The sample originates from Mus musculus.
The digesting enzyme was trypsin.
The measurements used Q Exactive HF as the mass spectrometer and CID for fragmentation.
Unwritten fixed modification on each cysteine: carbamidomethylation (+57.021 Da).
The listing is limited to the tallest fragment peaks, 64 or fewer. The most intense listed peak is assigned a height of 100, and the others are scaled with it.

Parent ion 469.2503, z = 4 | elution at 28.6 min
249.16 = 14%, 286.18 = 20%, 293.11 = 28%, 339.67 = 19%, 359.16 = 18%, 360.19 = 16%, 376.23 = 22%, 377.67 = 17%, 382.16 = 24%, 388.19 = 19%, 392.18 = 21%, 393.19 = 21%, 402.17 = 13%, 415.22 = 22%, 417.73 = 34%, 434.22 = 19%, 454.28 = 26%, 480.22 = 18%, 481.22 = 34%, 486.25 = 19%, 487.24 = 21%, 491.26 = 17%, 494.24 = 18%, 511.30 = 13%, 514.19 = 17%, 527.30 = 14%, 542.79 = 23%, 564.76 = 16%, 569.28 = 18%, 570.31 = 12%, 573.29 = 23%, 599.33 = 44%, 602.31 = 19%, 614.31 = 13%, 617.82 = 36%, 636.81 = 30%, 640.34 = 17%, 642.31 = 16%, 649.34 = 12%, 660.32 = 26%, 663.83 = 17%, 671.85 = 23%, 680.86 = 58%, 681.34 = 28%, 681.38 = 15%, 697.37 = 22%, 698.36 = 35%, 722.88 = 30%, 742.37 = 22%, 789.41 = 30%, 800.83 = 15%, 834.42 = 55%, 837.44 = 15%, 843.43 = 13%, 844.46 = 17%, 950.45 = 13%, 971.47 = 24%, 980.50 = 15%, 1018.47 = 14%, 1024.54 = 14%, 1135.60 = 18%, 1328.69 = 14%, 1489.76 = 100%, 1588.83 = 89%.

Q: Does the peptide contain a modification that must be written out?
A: The answer is no.

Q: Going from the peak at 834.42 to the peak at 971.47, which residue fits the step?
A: They sit 137.05 apart, and that matches histidine (H) (residue mass 137.06).

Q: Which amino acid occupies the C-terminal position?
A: Lysine, symbol K.

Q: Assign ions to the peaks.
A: b(3) = 286.18; int. VEY = 392.18; y(4) = 454.28; y(9)++ = 486.25; int. YLLH = 527.30; y(10)++ = 542.79; y(11)++ = 599.33; y(6) = 640.34; y(12)-H2O++ = 671.85; y(12)++ = 680.86; y(7) = 697.37; y(8) = 834.42; y(15)++ = 844.46; y(9) = 971.47; y(13) = 1489.76; y(14) = 1588.83

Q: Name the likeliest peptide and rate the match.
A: VSVVEYLLHHGADVHAK (confidence 99%)

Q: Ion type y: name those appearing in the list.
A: y4, y6, y7, y8, y9, y10, y11, y12, y13, y14 and y15.

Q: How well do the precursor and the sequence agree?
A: Theory gives m/z 469.2534; the error is then -6.7 ppm.

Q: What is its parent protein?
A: Poly [ADP-ribose] polymerase tankyrase-1 (Tnks, Q6PFX9), residues 690 to 706.

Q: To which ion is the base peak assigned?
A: m/z 1489.76 corresponds to y(13), i.e. the last 13 residues (EYLLHHGADVHAK), charge 1+.